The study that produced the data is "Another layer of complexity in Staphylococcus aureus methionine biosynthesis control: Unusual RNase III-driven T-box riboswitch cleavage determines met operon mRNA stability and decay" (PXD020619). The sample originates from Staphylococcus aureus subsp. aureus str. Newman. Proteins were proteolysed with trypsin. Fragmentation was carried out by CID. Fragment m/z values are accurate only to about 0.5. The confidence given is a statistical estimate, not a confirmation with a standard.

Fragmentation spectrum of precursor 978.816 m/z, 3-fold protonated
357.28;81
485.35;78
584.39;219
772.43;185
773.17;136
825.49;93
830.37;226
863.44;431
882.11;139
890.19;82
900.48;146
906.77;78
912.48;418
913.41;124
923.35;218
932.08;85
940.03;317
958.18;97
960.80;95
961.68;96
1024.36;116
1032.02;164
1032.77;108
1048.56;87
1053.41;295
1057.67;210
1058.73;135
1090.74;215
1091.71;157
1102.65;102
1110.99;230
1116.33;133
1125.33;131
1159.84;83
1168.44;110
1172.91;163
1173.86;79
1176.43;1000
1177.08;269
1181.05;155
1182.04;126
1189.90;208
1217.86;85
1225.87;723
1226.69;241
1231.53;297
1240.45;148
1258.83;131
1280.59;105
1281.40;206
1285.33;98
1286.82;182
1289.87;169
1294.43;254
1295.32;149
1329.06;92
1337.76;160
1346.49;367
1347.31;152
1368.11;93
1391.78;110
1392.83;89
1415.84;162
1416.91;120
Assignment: SIFHVMDFISVDKENDANWETVLPK
Match confidence: 99%
Backbone bonds with an ion: 18 of 24
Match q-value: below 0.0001
Neutral mass: 2933.426 Da
Residues the ladder does not order: S1-I2, F8-I9, S10-D12, A17-N18, P24-K25
Ion assignments:
357.28;81 = y(3)
485.35;78 = b(4)
584.39;219 = b(5)
772.43;185 = y(13)++
773.17;136 = unknown
825.49;93 = unknown
830.37;226 = b(7) or y(14)++
863.44;431 = y(22)+++
882.11;139 = b(15)++
890.19;82 = unknown
900.48;146 = unknown
906.77;78 = y(23)-NH3+++
912.48;418 = y(23)+++
913.41;124 = unknown
923.35;218 = y(16)++
932.08;85 = unknown
940.03;317 = unknown
958.18;97 = unknown
960.80;95 = unknown
961.68;96 = unknown
1024.36;116 = unknown
1032.02;164 = b(18)++
1032.77;108 = unknown
1048.56;87 = unknown
1053.41;295 = y(18)++
1057.67;210 = y(9)
1058.73;135 = y(9) M+1
1090.74;215 = b(9)
1091.71;157 = b(9) M+1
1102.65;102 = unknown
1110.99;230 = y(19)++
1116.33;133 = b(19)-H2O++
1125.33;131 = b(19)++
1159.84;83 = unknown
1168.44;110 = unknown
1172.91;163 = unknown
1173.86;79 = unknown
1176.43;1000 = y(20)++
1177.08;269 = unknown
1181.05;155 = unknown
1182.04;126 = unknown
1189.90;208 = b(20)++
1217.86;85 = unknown
1225.87;723 = y(21)++
1226.69;241 = unknown
1231.53;297 = unknown
1240.45;148 = b(21)++
1258.83;131 = b(11)-H2O
1280.59;105 = unknown
1281.40;206 = unknown
1285.33;98 = unknown
1286.82;182 = y(11)
1289.87;169 = b(22)++
1294.43;254 = y(22)++
1295.32;149 = unknown
1329.06;92 = unknown
1337.76;160 = unknown
1346.49;367 = b(23)++
1347.31;152 = unknown
1368.11;93 = y(23)++
1391.78;110 = b(12)
1392.83;89 = b(12) M+1
1415.84;162 = y(12)
1416.91;120 = y(12) M+1